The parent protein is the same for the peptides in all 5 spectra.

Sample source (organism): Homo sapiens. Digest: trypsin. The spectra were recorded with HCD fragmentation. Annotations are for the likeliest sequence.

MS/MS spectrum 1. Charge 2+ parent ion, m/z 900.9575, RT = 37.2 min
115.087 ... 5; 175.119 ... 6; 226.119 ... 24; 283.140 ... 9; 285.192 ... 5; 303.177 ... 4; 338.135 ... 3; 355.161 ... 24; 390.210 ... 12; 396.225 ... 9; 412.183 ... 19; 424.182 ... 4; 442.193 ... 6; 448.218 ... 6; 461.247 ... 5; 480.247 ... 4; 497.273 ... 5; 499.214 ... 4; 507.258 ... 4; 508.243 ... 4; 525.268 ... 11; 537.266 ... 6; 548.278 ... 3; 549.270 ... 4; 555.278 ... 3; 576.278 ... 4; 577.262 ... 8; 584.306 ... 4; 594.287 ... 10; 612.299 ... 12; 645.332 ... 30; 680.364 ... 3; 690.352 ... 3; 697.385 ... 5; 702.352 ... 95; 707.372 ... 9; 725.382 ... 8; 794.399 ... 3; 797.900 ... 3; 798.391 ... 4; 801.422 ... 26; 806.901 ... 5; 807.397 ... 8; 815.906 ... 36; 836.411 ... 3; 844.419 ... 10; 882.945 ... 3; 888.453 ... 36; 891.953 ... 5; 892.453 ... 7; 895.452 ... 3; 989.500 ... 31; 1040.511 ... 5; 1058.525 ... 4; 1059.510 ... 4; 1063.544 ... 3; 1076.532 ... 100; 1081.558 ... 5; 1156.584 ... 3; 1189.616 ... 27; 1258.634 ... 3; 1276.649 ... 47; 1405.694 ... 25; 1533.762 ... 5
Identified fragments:
| m/z | ion |
|---|---|
| 175.119 | y1 |
| 226.119 | internal PQ |
| 283.140 | internal GPQ |
| 303.177 | y2 |
| 355.161 | internal PQQ[Deamidated] |
| 390.210 | y3 |
| 396.225 | b4 |
| 412.183 | internal GPQQ[Deamidated] |
| 442.193 | internal PQQ[Deamidated]S |
| 461.247 | y4 |
| 497.273 | a5 |
| 507.258 | b5-H2O |
| 508.243 | b5-NH3 |
| 525.268 | b5 |
| 548.278 | y5 |
| 555.278 | internal PQQ[Deamidated]SI |
| 584.306 | a6 |
| 594.287 | b6-H2O |
| 612.299 | b6 |
| 645.332 | y6 |
| 697.385 | a7 |
| 702.352 | y7 |
| 707.372 | b7-H2O |
| 725.382 | b7 |
| 794.399 | b8-H2O |
| 801.422 | y8 |
| 806.901 | y16-H2O(2+) |
| 807.397 | y16-NH3(2+) |
| 815.906 | y16(2+) |
| 844.419 | y17(2+) |
| 888.453 | y9 |
| 891.953 | precursor-H2O(2+) |
| 892.453 | precursor-NH3(2+) |
| 895.452 | b9-H2O |
| 989.500 | y10 |
| 1058.525 | y11-H2O |
| 1059.510 | y11-NH3 |
| 1076.532 | y11 |
| 1081.558 | b11-H2O |
| 1156.584 | b12 |
| 1189.616 | y12 |
| 1258.634 | y13-H2O |
| 1276.649 | y13 |
| 1405.694 | y14 |
| 1533.762 | y15 |
Candidate: IGPQQ[Deamidated]SISTSVGPSASQR, 99%

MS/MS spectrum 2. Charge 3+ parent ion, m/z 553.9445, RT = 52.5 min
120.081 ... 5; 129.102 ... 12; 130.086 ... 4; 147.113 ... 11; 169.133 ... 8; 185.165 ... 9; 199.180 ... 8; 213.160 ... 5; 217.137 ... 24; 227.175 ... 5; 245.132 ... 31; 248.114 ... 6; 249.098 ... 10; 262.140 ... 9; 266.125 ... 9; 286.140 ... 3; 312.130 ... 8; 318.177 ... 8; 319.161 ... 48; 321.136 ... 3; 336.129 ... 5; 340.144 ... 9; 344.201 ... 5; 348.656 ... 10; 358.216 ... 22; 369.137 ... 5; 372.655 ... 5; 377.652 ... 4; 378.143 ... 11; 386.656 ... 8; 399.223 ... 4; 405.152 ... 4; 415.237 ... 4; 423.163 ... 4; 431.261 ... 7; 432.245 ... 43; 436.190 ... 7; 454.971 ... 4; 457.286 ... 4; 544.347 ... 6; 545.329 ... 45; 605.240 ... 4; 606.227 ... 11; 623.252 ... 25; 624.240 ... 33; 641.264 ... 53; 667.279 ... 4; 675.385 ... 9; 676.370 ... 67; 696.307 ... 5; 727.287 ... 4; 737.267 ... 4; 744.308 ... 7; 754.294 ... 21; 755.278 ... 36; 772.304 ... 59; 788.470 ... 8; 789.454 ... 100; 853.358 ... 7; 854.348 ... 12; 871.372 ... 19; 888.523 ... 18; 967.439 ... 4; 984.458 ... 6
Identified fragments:
| m/z | ion |
|---|---|
| 129.102 | y1-H2O |
| 130.086 | y1-NH3 |
| 147.113 | y1 |
| 185.165 | internal VI-CO |
| 199.180 | internal LI-CO |
| 213.160 | internal VI |
| 217.137 | internal IM-CO |
| 227.175 | internal LI |
| 245.132 | internal IM |
| 248.114 | b2-H2O |
| 249.098 | b2-NH3 |
| 262.140 | y2 |
| 266.125 | b2 |
| 286.140 | internal IGN[Deamidated] |
| 312.130 | b6-H2O(2+) |
| 319.161 | y3 |
| 321.136 | b6(2+) |
| 336.129 | b3-NH3 |
| 344.201 | internal MVI |
| 358.216 | internal IML |
| 377.652 | b7-H2O(2+) |
| 378.143 | b7-NH3(2+) |
| 386.656 | b7(2+) |
| 399.223 | internal LIGN[Deamidated] |
| 415.237 | internal MLIG |
| 423.163 | b4-NH3 |
| 432.245 | y4 |
| 436.190 | b8(2+) |
| 457.286 | internal VIML |
| 545.329 | y5 |
| 623.252 | b6-H2O |
| 624.240 | b6-NH3 |
| 641.264 | b6 |
| 676.370 | y6 |
| 744.308 | a7 |
| 754.294 | b7-H2O |
| 755.278 | b7-NH3 |
| 772.304 | b7 |
| 789.454 | y7 |
| 853.358 | b8-H2O |
| 854.348 | b8-NH3 |
| 871.372 | b8 |
| 888.523 | y8 |
| 967.439 | b9-NH3 |
| 984.458 | b9 |
Candidate: QHSSSNMVIMLIGN[Deamidated]K, 99%

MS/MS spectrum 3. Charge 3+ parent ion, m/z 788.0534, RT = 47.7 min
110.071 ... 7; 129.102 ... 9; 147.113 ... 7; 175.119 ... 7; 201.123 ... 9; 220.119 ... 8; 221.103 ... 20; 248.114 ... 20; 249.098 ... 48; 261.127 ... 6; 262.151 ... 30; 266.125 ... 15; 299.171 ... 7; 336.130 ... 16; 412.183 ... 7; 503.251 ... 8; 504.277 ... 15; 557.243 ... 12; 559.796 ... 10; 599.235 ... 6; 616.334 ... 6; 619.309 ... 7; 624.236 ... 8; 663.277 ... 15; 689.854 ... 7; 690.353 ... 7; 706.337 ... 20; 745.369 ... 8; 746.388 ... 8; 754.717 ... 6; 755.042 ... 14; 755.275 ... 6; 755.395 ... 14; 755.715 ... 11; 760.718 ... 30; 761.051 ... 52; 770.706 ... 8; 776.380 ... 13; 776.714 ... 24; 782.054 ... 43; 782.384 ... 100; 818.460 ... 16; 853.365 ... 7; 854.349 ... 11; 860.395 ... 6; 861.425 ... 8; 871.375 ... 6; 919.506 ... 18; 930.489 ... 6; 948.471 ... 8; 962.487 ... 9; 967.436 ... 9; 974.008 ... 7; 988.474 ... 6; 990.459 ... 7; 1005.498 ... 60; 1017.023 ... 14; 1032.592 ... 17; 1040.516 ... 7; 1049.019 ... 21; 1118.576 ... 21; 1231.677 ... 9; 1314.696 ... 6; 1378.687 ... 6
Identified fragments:
| m/z | ion |
|---|---|
| 110.071 | imm(H) |
| 175.119 | y1 |
| 248.114 | b2-H2O |
| 249.098 | b2-NH3 |
| 261.127 | internal IM[Oxidation] |
| 262.151 | y2 |
| 266.125 | b2 |
| 336.130 | b3-NH3 |
| 503.251 | y9(2+) |
| 504.277 | y4 |
| 557.243 | b10-H2O(2+) |
| 559.796 | y10(2+) |
| 616.334 | y11(2+) |
| 619.309 | y5 |
| 624.236 | b6-NH3 |
| 689.854 | y12(2+) |
| 690.353 | y12(2+) M+1 |
| 706.337 | y6 |
| 745.369 | y20(3+) |
| 746.388 | y13(2+) |
| 755.275 | b7-NH3 |
| 782.054 | precursor-H2O(3+) |
| 782.384 | precursor-NH3(3+) |
| 853.365 | b8-H2O |
| 854.349 | b8-NH3 |
| 871.375 | b8 |
| 948.471 | y8 |
| 967.436 | b9-NH3 |
| 988.474 | y9-NH3 |
| 1005.498 | y9 |
| 1017.023 | y19-CH4SO(2+) |
| 1040.516 | y19-NH3(2+) |
| 1049.019 | y19(2+) |
| 1118.576 | y10 |
| 1231.677 | y11 |
| 1314.696 | y12-CH4SO |
| 1378.687 | y12 |
Candidate: QHSSSNMVIM[Oxidation]LIGNKSDLESR, 99%

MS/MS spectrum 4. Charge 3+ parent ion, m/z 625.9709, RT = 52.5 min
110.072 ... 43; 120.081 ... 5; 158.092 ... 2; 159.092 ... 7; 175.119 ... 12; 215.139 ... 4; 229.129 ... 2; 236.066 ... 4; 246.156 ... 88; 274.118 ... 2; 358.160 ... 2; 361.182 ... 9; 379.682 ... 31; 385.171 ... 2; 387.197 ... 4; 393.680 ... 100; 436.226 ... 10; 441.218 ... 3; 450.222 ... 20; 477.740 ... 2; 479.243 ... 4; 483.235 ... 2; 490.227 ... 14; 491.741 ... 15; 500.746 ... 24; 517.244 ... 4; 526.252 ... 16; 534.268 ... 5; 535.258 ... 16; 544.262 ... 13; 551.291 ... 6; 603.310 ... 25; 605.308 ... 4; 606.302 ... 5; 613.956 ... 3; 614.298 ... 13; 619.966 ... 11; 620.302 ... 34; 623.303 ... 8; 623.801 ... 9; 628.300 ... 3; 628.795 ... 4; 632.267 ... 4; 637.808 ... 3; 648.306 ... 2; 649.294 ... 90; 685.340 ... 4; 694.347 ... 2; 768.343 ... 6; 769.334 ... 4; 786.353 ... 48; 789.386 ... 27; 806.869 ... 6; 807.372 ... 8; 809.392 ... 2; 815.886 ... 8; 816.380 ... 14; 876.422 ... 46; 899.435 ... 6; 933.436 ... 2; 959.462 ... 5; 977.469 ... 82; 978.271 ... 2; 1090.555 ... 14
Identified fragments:
| m/z | ion |
|---|---|
| 110.072 | imm(H) |
| 120.081 | imm(F) |
| 158.092 | y1-NH3 |
| 159.092 | imm(W) |
| 175.119 | y1 |
| 215.139 | internal LT |
| 229.129 | y2-NH3 |
| 246.156 | y2 |
| 274.118 | internal SW |
| 358.160 | internal LED |
| 361.182 | y3 |
| 385.171 | b6-NH3(2+) |
| 387.197 | b3 |
| 393.680 | b6(2+) |
| 441.218 | b7-H2O(2+) |
| 450.222 | b7(2+) |
| 490.227 | y4 |
| 491.741 | b8-H2O(2+) |
| 500.746 | b8(2+) |
| 517.244 | b4-NH3 |
| 534.268 | b4 |
| 535.258 | b9-H2O(2+) |
| 544.262 | b9(2+) |
| 603.310 | y5 |
| 605.308 | y10-H2O(2+) |
| 619.966 | precursor-H2O(3+) |
| 620.302 | precursor-NH3(3+) |
| 628.300 | b10-H2O(2+) |
| 632.267 | b5-NH3 |
| 649.294 | b5 |
| 768.343 | b6-H2O |
| 786.353 | b6 |
| 789.386 | y6 |
| 806.869 | b13-H2O(2+) |
| 807.372 | b13-NH3(2+) |
| 815.886 | b13(2+) |
| 876.422 | y7 |
| 899.435 | b7 |
| 959.462 | y8-H2O |
| 977.469 | y8 |
| 1090.555 | y9 |
Candidate: RETFN[Deamidated]HLTSWLEDAR, 99%

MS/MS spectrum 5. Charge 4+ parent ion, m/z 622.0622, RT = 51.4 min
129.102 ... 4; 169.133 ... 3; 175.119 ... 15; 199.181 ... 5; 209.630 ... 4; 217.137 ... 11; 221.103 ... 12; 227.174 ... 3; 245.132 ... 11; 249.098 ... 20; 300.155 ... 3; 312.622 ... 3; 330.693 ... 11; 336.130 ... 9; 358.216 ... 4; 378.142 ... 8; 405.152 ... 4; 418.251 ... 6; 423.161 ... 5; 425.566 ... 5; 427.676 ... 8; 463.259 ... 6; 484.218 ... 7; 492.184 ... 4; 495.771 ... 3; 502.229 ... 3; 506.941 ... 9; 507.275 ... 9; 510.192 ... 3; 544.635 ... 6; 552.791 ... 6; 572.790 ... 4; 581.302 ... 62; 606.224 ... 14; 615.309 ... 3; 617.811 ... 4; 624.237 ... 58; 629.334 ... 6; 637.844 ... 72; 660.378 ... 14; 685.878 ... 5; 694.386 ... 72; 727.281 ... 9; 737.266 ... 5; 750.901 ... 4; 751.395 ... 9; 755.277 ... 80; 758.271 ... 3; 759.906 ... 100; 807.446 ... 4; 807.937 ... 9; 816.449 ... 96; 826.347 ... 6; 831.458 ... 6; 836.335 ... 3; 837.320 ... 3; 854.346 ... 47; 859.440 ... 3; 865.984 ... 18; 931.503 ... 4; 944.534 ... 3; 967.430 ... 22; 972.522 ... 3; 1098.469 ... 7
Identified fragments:
| m/z | ion |
|---|---|
| 175.119 | y1 |
| 199.181 | internal LI-CO |
| 209.630 | y3(2+) |
| 217.137 | internal IM-CO |
| 221.103 | a2 |
| 227.174 | internal LI |
| 245.132 | internal IM |
| 249.098 | b2 |
| 312.622 | b6(2+) |
| 330.693 | y5(2+) |
| 336.130 | b3 |
| 358.216 | internal IML |
| 378.142 | b7(2+) |
| 405.152 | b4-H2O |
| 418.251 | y3 |
| 423.161 | b4 |
| 425.566 | y11(3+) |
| 427.676 | b8(2+) |
| 463.259 | y12(3+) |
| 484.218 | b9(2+) |
| 492.184 | b5-H2O |
| 495.771 | y8(2+) |
| 506.941 | y13(3+) |
| 507.275 | y13(3+) M+1 |
| 510.192 | b5 |
| 544.635 | y14(3+) |
| 552.791 | y9(2+) |
| 572.790 | y10-NH3(2+) |
| 581.302 | y10(2+) |
| 606.224 | b6-H2O |
| 617.811 | precursor-NH3(4+) |
| 624.237 | b6 |
| 629.334 | y11-NH3(2+) |
| 637.844 | y11(2+) |
| 660.378 | y5 |
| 685.878 | y12-NH3(2+) |
| 694.386 | y12(2+) |
| 727.281 | a7 |
| 737.266 | b7-H2O |
| 750.901 | y13-H2O(2+) |
| 751.395 | y13-NH3(2+) |
| 755.277 | b7 |
| 759.906 | y13(2+) |
| 807.446 | y14-H2O(2+) |
| 807.937 | y14-NH3(2+) |
| 816.449 | y14(2+) |
| 826.347 | a8 |
| 836.335 | b8-H2O |
| 837.320 | b8-NH3 |
| 854.346 | b8 |
| 865.984 | y15(2+) |
| 931.503 | y16(2+) |
| 967.430 | b9 |
| 972.522 | y8-H2O |
| 1098.469 | b10 |
Candidate: [Gln->pyro-Glu]-QHSSSNMVIMLIGNKSDLESRR, 99%

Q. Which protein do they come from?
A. Ras-related protein Rab-2B (RAB2B, Q8WUD1).

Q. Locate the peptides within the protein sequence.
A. RETFNHLTSWLEDAR (91-105), QHSSSNMVIMLIGNK (106-120), QHSSSNMVIMLIGNKSDLESR (106-126), QHSSSNMVIMLIGNKSDLESRR (106-127), IGPQQSISTSVGPSASQR (187-204).

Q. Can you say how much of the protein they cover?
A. Sequence coverage: 55/216 residues, 25%.